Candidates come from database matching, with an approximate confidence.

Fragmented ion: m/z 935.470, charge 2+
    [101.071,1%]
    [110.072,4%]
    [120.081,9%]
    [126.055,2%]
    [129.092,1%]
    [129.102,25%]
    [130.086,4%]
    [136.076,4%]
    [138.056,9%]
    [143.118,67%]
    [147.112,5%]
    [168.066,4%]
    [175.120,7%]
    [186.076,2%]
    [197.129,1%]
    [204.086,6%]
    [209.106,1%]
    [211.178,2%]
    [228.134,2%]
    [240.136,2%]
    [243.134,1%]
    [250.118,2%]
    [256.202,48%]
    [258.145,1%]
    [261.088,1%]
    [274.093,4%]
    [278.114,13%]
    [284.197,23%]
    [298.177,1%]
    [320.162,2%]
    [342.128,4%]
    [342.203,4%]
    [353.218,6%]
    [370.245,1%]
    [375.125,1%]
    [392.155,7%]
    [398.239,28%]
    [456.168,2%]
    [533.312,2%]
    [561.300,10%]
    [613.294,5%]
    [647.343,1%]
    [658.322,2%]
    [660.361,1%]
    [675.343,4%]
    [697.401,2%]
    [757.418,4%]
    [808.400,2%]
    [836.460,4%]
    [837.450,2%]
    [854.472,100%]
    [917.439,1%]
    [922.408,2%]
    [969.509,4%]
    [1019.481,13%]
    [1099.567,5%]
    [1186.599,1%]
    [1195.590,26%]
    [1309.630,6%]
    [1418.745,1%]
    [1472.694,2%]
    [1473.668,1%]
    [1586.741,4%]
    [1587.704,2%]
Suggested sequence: (cam)-LLNYNPEDPPGSEVLR, 75%; or other, 25%
Measured neutral mass: 1868.925 Da
Peak labels: 175.120 -> y1 +R, 660.361 -> y6, 757.418 -> y7 +P, 854.472 -> y8 +P, 1195.590 -> y11 +PED, 1309.630 -> y12 +N, 1472.694 -> y13 +Y, 1586.741 -> y14 +N, 284.197 -> b2 +(cam)-LL, 398.239 -> b3 +N, 561.300 -> b4 +Y, 675.343 -> b5 +N, 836.460 -> y8-H2O, 837.450 -> y8-NH3, 658.322 -> b5-NH3, 143.118 -> a1, 256.202 -> a2, 370.245 -> a3, 228.134 -> LN internal, 250.118 -> NY-CO internal, 278.114 -> NY internal, 342.128 -> PED internal, 342.203 -> EVL internal, 392.155 -> NYN internal, 456.168 -> NPED internal, 136.076 -> immonium Y

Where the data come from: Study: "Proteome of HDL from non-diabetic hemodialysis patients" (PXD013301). The sample is from Homo sapiens. Sample details: material: HDL from plasma; clinical group: hemodialysis, non-diabetic. Enzyme: trypsin. Source instrument: Q Exactive.